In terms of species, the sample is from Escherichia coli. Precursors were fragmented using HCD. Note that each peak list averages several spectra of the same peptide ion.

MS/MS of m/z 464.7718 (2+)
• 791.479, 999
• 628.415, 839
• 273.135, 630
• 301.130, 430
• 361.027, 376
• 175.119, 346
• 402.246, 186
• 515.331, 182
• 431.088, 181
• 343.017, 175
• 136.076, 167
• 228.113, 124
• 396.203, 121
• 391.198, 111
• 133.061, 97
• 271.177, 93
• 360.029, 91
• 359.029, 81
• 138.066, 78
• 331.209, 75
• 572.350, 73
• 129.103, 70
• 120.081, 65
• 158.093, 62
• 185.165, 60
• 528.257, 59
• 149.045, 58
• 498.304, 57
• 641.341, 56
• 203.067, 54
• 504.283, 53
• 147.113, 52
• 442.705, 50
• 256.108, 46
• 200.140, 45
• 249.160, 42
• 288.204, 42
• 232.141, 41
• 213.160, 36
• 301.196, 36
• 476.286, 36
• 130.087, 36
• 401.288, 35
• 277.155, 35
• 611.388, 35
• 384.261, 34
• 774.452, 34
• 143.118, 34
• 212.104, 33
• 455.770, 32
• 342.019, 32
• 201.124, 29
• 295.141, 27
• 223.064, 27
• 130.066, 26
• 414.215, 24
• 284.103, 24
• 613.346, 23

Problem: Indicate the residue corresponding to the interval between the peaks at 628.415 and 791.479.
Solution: The residue matching the gap of 163.064 is tyrosine (Y), residue mass 163.063.

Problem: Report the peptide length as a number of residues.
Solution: Peptide length = 7 residues.

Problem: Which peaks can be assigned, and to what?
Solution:
* 175.119 = y1 +R
* 288.204 = y2 +I
* 401.288 = y3 +I
* 515.331 = y4 +N
* 628.415 = y5 +L
* 791.479 = y6 +Y
* 301.130 = b2 +HY
* 414.215 = b3 +L
* 528.257 = b4 +N
* 641.341 = b5 +I
* 158.093 = y1-NH3
* 271.177 = y2-NH3
* 384.261 = y3-NH3
* 498.304 = y4-NH3
* 611.388 = y5-NH3
* 774.452 = y6-NH3
* 396.203 = b3-H2O
* 273.135 = a2
* 613.346 = a5
* 455.770 = prec-H2O++
* 249.160 = YL-CO internal
* 277.155 = YL internal
* 391.198 = YLN internal
* 504.283 = YLNI internal
* 136.076 = Y immonium

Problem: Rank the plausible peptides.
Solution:
- HYLNIIR (0.99)

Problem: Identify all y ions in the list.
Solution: y1, y2, y3, y4, y5 and y6.

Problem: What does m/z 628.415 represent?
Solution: The peak at m/z 628.415 is the ion y5, which here means the last 5 residues (LNIIR), charge 1+.

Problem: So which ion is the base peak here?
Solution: m/z 791.479, ion y6, the last 6 residues (YLNIIR), charge 1+.